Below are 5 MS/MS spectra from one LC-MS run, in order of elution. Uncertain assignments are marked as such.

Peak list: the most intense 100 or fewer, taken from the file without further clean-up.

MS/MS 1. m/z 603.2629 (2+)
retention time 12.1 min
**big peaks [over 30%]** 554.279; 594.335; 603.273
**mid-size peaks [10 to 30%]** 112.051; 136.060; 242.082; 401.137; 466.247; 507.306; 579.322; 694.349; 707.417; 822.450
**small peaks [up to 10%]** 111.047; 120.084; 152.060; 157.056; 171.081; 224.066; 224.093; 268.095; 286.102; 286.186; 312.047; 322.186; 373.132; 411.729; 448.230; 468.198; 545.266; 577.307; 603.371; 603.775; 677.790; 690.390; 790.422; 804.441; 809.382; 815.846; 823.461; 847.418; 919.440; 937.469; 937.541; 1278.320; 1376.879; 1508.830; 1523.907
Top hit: S(ph)TDDLSGFRK
Assignment confidence: medium
Lower-ranked matches: ST(ph)DDLSGFRK (very low)
Fragment ions, taking the likeliest candidate:
- 120.084: F immonium
- 286.102: b(3)-H3PO4
- 286.186: y(2)-NH3
- 401.137: b(4)-H3PO4
- 411.729: y(7)++
- 448.230: SGFR internal
- 507.306: y(4)
- 554.279: prec-H3PO4++
- 577.307: y(5)-NH3
- 594.335: y(5)
- 690.390: y(6)-NH3
- 707.417: y(6)
- 804.441: y(7)-H2O
- 822.450: y(7)
- 937.469: y(8)

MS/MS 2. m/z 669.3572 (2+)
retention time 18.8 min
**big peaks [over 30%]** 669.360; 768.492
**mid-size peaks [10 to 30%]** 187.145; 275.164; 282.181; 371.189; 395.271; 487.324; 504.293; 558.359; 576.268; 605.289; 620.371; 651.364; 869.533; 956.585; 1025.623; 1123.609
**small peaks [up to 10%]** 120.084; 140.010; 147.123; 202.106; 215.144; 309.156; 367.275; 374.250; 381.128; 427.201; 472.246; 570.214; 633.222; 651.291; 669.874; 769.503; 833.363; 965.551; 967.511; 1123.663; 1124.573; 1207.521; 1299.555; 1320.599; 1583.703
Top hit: T(ph)LSSTPLALVGAK
Assignment confidence: medium
Lower-ranked matches: TLS(ph)STPLALVGAK (very low)
Fragment ions, taking the likeliest candidate:
- 282.181: PLA internal
- 371.189: b(4)-H3PO4
- 472.246: b(5)-H3PO4
- 487.324: y(5)
- 558.359: y(6)
- 570.214: b(5)
- 620.371: prec-H3PO4++
- 768.492: y(8)
- 833.363: b(8)-H2O
- 869.533: y(9)
- 956.585: y(10)
- 965.551: b(10)-H3PO4

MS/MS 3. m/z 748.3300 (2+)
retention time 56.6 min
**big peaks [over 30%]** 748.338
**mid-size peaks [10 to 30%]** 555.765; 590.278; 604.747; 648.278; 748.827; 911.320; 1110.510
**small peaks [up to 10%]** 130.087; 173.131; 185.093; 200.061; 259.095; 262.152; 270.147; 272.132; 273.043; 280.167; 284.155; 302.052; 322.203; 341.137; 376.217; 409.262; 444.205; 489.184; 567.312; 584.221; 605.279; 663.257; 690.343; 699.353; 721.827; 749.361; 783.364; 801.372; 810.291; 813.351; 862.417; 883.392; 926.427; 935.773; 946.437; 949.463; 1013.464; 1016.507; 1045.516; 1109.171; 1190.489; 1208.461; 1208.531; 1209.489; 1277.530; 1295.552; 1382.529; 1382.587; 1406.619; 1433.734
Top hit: ISSPSLTM(ox)SSS(ph)FR
Assignment confidence: low
Lower-ranked matches: ISSPSLTM(ox)SS(ph)SFR (very low); ISSPSLTM(ox)S(ph)SSFR (very low)
Fragment ions, taking the likeliest candidate:
- 173.131: a(2)
- 185.093: SP internal
- 270.147: b(3)-H2O
- 489.184: y(3)
- 555.765: y(10)-H3PO4++
- 567.312: b(6)-H2O
- 604.747: y(10)++
- 648.278: y(11)++
- 663.257: y(5)
- 699.353: prec-H3PO4++
- 748.338: prec++
- 810.291: y(6)
- 813.351: y(7)-H3PO4
- 911.320: y(7)
- 926.427: y(8)-H3PO4
- 1013.464: y(9)-H3PO4
- 1110.510: y(10)-H3PO4
- 1190.489: y(10)-H2O
- 1208.531: y(10)
- 1277.530: y(11)-H2O
- 1295.552: y(11)
- 1382.587: y(12)

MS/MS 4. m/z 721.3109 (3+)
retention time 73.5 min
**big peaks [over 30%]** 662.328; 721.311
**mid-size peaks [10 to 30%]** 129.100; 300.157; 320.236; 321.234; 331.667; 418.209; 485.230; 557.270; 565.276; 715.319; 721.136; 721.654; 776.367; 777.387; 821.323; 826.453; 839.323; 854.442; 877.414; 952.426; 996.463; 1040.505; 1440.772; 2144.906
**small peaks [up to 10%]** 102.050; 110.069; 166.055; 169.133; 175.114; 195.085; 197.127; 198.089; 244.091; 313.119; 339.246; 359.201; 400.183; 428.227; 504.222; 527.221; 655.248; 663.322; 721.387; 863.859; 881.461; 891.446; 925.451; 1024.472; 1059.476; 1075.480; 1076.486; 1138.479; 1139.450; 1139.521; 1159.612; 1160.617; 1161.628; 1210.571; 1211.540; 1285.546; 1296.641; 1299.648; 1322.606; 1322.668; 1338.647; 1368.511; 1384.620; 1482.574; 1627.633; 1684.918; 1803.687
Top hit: RTTS(ph)EPSLADM(ox)TNPFGGER
Assignment confidence: fairly high
Lower-ranked matches: RTT(ph)SEPSLADM(ox)TNPFGGER (very low); RT(ph)TSEPSLADM(ox)TNPFGGER (very low)
Error: -1.8 ppm
Intensity explained: 55%
Fragment ions, taking the likeliest candidate:
- 300.157: LAD internal
- 331.667: y(6)++
- 359.201: b(3)
- 418.209: y(4)
- 428.227: b(4)-H3PO4
- 504.222: y(9)-NH3++
- 557.270: b(5)-H3PO4
- 565.276: y(5)
- 655.248: b(5)
- 662.328: y(6)
- 715.319: prec-H2O+++
- 721.311: prec+++
- 776.367: y(7)
- 821.323: b(7)-H2O
- 839.323: b(7)
- 854.442: b(8)-H3PO4
- 863.859: b(15)-H2O++
- 877.414: y(8)
- 952.426: b(8)
- 1024.472: y(9)
- 1040.505: b(10)-H3PO4
- 1075.480: y(10)-CH4SO
- 1076.486: y(10)-CH4SO isotope
- 1138.479: b(10)
- 1482.574: b(13)-H2O

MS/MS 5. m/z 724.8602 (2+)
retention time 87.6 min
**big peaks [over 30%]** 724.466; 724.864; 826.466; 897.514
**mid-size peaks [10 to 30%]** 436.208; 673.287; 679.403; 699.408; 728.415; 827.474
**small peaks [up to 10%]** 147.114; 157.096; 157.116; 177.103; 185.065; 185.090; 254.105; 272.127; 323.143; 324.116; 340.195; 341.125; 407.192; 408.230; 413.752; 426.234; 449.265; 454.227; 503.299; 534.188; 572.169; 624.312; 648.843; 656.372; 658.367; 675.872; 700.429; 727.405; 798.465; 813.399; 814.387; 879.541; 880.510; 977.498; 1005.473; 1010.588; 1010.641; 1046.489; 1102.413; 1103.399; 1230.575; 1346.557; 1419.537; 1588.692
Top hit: SPSS(ph)LPPSLSLQR
Assignment confidence: low
Lower-ranked matches: S(ph)PSSLPPSLSLQR (low); SPS(ph)SLPPSLSLQR (very low)
Fragment ions, taking the likeliest candidate:
- 157.096: a(2)
- 185.090: b(2)
- 272.127: b(3)
- 449.265: y(8)++
- 454.227: b(5)-H3PO4
- 503.299: y(4)
- 534.188: b(5)-H2O
- 624.312: y(11)-NH3++
- 675.872: prec-H3PO4++
- 724.864: prec++
- 897.514: y(8)
- 1010.588: y(9)

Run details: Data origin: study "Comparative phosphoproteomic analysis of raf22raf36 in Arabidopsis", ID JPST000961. The sample was prepared from Arabidopsis thaliana. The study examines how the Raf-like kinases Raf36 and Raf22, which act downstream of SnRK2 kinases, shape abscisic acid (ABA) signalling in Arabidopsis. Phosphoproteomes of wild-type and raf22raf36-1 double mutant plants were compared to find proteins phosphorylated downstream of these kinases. Digestion was done with trypsin. The instrument used was TripleTOF 5600.